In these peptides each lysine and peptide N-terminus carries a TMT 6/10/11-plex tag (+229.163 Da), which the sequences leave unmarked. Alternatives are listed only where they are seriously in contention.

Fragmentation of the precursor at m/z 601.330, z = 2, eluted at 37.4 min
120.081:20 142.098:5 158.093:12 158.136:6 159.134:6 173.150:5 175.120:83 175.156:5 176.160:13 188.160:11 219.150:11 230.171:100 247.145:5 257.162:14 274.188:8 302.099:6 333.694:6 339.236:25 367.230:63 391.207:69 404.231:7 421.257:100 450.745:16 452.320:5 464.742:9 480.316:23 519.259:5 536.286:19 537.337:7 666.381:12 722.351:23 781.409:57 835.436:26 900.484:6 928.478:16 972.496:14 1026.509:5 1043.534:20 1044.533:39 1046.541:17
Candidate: HLGEDFVR (99%)
Molecular formula: C51[13C]4H85N14[15N]O15; Matched intensity: 82%; Measured neutral mass: 1200.645 Da; Stretches of unproven order: none
Labelled peaks:
ion	m/z
tag ion	230.171
y3	421.257
y1	175.120
b5^2	391.207
b1	367.230
b5	781.409
y7	835.436
a1	339.236
y6	722.351
b2	480.316
F immonium	120.081
y4	536.286
b6	928.478
y2-NH3	257.162
y1-NH3	158.093
b4	666.381
FV-CO internal	219.150
b6^2	464.742
y2	274.188
b3	537.337
y3-NH3	404.231
a6	900.484
b4^2	333.694
GED internal	302.099
FV internal	247.145
a2	452.320
y4-NH3	519.259

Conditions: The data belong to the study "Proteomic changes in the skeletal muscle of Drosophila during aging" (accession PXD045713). Species: Drosophila melanogaster. Sample details: run type: fraction series; strain: w1118; material: thorax (skeletal muscle), male; mixed conditions: age 1 week and 8 weeks; fraction: 12. Enzymatic digestion was performed using trypsin. The instrument was Orbitrap Fusion, and the fragmentation method was HCD.